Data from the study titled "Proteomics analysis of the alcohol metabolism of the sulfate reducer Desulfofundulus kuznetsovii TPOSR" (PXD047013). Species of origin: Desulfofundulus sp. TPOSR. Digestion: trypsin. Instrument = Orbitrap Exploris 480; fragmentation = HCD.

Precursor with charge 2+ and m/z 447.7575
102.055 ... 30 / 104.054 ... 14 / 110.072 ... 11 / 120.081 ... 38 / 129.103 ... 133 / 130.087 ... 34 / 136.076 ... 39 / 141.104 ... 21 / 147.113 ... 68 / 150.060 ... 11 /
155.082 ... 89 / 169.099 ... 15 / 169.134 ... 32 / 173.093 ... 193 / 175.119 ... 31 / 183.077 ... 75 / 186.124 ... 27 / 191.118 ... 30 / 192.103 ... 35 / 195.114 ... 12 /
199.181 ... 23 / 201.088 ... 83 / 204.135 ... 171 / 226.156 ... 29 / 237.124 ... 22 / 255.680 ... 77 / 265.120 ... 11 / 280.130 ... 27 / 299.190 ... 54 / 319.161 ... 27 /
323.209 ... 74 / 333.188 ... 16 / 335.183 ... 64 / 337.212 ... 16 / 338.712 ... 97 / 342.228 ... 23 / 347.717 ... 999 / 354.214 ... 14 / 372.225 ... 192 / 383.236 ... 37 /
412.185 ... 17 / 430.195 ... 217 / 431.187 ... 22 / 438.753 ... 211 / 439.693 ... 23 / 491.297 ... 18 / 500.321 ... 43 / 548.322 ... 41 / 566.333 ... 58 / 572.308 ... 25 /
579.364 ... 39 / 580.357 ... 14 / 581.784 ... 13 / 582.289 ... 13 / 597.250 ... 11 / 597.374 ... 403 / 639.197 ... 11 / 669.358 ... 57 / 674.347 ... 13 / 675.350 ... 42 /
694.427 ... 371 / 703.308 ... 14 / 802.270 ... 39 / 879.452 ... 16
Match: EAPPKPAGK, probability 0.99
Modifications: none
Explained intensity: 72%
Bond coverage: 7 of 8
Measured neutral mass: 893.500 Da
Termini: one end was not made by the enzyme
Residues the ladder does not order: P6-A7
Peaks accounted for: 102.055 [a(1)] | 129.103 [y(1)-H2O] | 130.087 [y(1)-NH3] | 141.104 [AP-CO internal] | 147.113 [y(1)] | 169.099 [AP internal] | 173.093 [a(2)] | 183.077 [b(2)-H2O] | 186.124 [y(2)-H2O] | 195.114 [PP internal] | 201.088 [b(2)] | 204.135 [y(2)] | 226.156 [PK internal] | 280.130 [b(3)-H2O] | 299.190 [y(6)++] | 323.209 [PPK internal] | 347.717 [y(7)++] | 354.214 [y(4)-H2O] | 372.225 [y(4)] | 383.236 [y(8)++] | 438.753 [parent-H2O++] | 491.297 [PPKPA internal] | 500.321 [y(5)] | 548.322 [PPKPAG internal] | 597.374 [y(6)] | 674.347 [b(7)-NH3] | 694.427 [y(7)]